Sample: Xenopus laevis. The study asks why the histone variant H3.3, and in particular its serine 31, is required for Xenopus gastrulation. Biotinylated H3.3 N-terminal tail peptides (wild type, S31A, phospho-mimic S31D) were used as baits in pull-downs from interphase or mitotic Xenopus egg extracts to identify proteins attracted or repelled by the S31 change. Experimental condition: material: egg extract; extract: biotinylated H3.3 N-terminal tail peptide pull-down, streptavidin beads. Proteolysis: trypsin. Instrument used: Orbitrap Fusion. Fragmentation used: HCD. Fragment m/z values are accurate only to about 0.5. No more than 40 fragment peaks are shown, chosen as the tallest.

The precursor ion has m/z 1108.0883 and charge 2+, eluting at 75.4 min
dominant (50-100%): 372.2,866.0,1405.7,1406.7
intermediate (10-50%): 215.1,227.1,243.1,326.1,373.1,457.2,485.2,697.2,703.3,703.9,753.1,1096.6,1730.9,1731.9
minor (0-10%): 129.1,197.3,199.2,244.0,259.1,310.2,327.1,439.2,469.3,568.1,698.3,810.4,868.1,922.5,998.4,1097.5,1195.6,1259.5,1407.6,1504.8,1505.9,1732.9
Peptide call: IEEIPEVPLVVEDKVESYK, firm
Mods: none; Chemical formula: C101H163N21O34; Share of listed intensity explained: 77%; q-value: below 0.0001; Neutral mass: 2214.162 Da
Peaks accounted for: 129.1 y(1)-H2O, 215.1 a(2), 243.1 b(2), 310.2 y(2), 372.2 b(3), 373.1 b(3) 13C, 457.2 a(4), 485.2 b(4), 703.3 y(12)(2+), 753.1 y(13)(2+), 810.4 b(7), 866.0 y(15)(2+), 922.5 y(16)(2+), 1096.6 y(9), 1097.5 y(9) 13C, 1195.6 y(10), 1405.7 y(12), 1406.7 y(12) 13C, 1504.8 y(13), 1505.9 y(13) 13C, 1730.9 y(15), 1731.9 y(15) 13C